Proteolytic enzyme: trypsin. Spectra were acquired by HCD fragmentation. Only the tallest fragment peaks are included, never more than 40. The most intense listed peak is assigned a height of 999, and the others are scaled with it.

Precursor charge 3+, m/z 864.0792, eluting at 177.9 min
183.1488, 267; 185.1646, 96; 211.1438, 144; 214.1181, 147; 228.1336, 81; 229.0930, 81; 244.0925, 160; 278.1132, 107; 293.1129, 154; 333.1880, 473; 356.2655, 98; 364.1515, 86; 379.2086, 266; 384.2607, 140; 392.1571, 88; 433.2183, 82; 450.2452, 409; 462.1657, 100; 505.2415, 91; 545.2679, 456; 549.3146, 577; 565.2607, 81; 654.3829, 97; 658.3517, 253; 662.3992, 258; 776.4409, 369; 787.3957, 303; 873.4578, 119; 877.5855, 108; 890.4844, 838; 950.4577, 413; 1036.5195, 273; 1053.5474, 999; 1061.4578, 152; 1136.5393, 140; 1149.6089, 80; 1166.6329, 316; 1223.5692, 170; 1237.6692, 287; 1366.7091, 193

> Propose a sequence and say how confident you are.
VNGESISMNEYEALYNNIVAGFR - near certain, 99%

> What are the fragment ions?
  214.1181 b2
  228.1336 internal NI
  229.0930 internal NN
  244.0925 internal NE
  278.1132 internal YN
  293.1129 internal EY
  364.1515 internal YEA
  379.2086 y3
  392.1571 internal YNN
  433.2183 y4-NH3
  450.2452 y4
  462.1657 internal SMNE
  505.2415 internal LYNN
  549.3146 y5
  662.3992 y6
  776.4409 y7
  873.4578 y8-NH3
  890.4844 y8
  1036.5195 y9-NH3
  1053.5474 y9
  1061.4578 b10
  1149.6089 y10-NH3
  1166.6329 y10
  1237.6692 y11
  1366.7091 y12
Likely co-fragmented peptide: KVGVPILGLVENM(ox)SWYELPDGTR, charge 3, m/z 863.78; its peaks: y3 333.1880, b4 384.2607, y5 545.2679, y6 658.3517, y7 787.3957, b9 877.5855, y8 950.4577, y9 1136.5393, y10 1223.5692